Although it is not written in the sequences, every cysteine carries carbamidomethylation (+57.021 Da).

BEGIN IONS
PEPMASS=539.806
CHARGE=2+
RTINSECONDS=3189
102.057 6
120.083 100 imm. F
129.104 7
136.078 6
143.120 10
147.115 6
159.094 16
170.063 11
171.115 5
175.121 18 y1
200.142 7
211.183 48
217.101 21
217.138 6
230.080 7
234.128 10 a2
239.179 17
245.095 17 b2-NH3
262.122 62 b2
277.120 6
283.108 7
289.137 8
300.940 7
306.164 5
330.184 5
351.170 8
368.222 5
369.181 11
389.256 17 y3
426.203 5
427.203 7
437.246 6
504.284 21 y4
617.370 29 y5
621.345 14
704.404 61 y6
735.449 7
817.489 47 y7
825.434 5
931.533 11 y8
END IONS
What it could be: {"FNISIDTLR": "50%", "FNLSIDTLR": "50%"}
Precursor neutral mass: 1077.597 Da

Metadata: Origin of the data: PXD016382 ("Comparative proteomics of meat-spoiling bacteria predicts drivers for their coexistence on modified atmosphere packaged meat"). Experimental condition: material: bacterial cells; medium: meat simulation medium; time: exponential growth phase. Protease used: trypsin. Fragmentation: HCD; instrument: Q Exactive HF-X.